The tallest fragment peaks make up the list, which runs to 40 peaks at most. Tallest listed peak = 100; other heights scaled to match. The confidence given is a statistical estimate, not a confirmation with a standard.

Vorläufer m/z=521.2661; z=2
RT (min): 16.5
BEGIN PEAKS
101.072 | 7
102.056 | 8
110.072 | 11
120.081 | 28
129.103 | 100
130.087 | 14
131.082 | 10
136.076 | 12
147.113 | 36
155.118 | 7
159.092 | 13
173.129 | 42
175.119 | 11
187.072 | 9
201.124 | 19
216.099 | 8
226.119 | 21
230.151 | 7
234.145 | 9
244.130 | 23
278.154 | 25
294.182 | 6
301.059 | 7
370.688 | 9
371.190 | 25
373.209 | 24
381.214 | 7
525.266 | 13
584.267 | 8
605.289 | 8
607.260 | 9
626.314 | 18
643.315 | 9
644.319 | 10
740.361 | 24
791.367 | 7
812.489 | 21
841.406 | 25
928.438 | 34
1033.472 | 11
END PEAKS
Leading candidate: LSTNTGSSFK
ID confidence: 0.99
Chemical formula: C44H72N12O17
Matched intensity: 54%
Backbone bonds with an ion: 8 of 9
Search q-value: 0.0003
Termini: one end was not made by the enzyme
Annotated peaks: y(1)-H2O (129.103), a(2) (173.129), y(1) (147.113), y(9) (928.438), immonium F (120.081), y(8) (841.406), y(7) (740.361), b(2) (201.124), y(6) (626.314), y(1)-NH3 (130.087), y(5) (525.266), int TN (216.099), y(3) (381.214), y(2) (294.182)

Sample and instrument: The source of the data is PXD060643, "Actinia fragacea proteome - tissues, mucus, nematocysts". The biological source of the sample is Actinia fragacea. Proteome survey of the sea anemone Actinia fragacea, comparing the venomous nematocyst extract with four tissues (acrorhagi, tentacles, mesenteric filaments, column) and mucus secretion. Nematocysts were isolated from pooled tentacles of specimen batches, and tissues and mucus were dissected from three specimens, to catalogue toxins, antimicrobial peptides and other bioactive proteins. SDT lysis with sonication (tissues homogenised), FASP with trypsin digestion, C18 desalting; nano-LC-MS/MS on PepMap C18 column, Q Exactive HF, positive mode, data-dependent top-15 acquisition. Recorded for this sample: extract: SDT buffer protein extract, trypsin digest. Protein cleavage by trypsin. Fragmentation was carried out by HCD, with Q Exactive HF as the instrument.